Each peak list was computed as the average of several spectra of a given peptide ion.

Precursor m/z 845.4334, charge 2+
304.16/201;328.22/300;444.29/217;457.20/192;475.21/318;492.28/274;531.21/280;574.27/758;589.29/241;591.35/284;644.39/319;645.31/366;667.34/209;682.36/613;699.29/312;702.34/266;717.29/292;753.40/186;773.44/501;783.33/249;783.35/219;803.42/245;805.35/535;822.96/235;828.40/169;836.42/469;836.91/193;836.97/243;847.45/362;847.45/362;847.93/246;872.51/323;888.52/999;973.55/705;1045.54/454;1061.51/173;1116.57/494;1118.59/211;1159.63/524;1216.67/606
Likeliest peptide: GDWATWTVEVTGLVR
Certainty: very likely, 90%
Alternative assignments: none
Formula: C77H116N20O23
Bonds covered: 6 of 14
From protein: Nitrate reductase [NADH] 3 (P49102)
Protein's organism: Zea mays
Order taken from the database: G1-T5, V10-T11, G12-R15
Assigned peaks: y4 (444.29), y6 (644.39), y7 (773.44), y8 (872.51), y9 (973.55), y10 (1159.63), b5 (531.21), b6 (717.29), b6-H2O (699.29), p-H2O²⁺ (836.42), p-NH3²⁺ (836.91)

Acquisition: Species: Zea mays. Precursors were fragmented using CID.